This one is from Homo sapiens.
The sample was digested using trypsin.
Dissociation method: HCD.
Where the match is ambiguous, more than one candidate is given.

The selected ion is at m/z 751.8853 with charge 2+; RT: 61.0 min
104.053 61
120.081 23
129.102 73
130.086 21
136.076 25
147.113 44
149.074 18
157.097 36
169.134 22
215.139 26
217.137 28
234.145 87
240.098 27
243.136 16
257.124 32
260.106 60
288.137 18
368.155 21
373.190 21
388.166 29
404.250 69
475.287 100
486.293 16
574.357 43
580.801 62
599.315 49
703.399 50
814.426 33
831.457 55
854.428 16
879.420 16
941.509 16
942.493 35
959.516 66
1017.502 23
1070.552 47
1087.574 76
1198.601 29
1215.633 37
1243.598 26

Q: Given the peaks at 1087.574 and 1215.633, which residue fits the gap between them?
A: The gap comes to 128.059. The residue that fits is glutamine (Q), residue mass 128.059.

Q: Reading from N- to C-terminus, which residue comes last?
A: Lysine [K].

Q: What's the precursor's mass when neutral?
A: A neutral mass of 1501.756 Da follows from (m/z − 1.00728) × 2.

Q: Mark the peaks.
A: y1 +K = 147.113, y2 +S = 234.145, y4 +GL = 404.250, y5 +A = 475.287, y6 +V = 574.357, y7 +E = 703.399, y8 +Q = 831.457, y9 +Q = 959.516, y10 +Q = 1087.574, y11 +Q = 1215.633, b1 +(carb)-L = 157.097, b2 +M = 288.137, y1-NH3 = 130.086, y8-NH3 = 814.426, y9-H2O = 941.509, y9-NH3 = 942.493, y10-NH3 = 1070.552, y11-NH3 = 1198.601, y11-H2O(2+) = 599.315, a1 = 129.102, internal QQ = 257.124, internal MQ = 260.106, internal MQQ = 388.166, imm(M) = 104.053

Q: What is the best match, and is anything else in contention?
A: (carb)-LMQQQQEVAGLSK
Est. probability: 0.99

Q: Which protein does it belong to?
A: Transcription intermediary factor 1-alpha (TRIM24, O15164), residues 342 to 354.

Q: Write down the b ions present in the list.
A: b1 and b2.